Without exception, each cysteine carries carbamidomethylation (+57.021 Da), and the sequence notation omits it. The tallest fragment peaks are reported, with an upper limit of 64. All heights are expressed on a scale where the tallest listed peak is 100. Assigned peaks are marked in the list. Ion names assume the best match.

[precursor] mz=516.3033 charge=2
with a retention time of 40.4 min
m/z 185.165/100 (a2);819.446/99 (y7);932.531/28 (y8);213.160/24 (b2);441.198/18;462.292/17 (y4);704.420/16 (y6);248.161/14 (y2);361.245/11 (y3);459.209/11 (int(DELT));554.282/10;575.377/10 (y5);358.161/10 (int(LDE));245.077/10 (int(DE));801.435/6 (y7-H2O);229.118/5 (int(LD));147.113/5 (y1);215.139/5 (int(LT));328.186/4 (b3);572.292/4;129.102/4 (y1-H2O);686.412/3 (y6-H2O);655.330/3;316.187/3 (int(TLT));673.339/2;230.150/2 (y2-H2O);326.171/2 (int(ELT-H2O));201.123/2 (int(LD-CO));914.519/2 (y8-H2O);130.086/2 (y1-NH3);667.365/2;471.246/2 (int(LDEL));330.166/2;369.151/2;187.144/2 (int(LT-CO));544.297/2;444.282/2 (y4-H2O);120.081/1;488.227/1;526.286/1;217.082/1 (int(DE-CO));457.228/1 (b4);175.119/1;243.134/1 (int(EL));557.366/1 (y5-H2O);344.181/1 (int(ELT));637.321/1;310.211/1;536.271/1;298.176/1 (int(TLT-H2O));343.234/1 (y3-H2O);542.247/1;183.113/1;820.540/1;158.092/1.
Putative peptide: VLDELTLTK (prob. 0.99)
Chemical formula: C46H82N10O16
Calculated monoisotopic mass: 1030.5910 Da
Precursor error: +1.0 ppm
Matched intensity: 88%
Backbone bonds with an ion: 8 of 8
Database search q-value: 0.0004
Residues the ladder does not order: none

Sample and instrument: Species listed for the study: Homo sapiens and Mycobacterium tuberculosis H37Rv. EBC lyophilised; 35 µg protein in 5% SDS, TCEP/chloroacetamide, S-Trap trypsin digestion; nanoLC C18 50 cm, 60 min gradient, Q Exactive HF-X DDA top12 HCD; Mascot search against human and M. tuberculosis H37Rv. Sample conditions: material: exhaled breath condensate; extract: total protein, trypsin digest. Proteolytic enzyme: trypsin. The mass spectrometer was Q Exactive HF-X.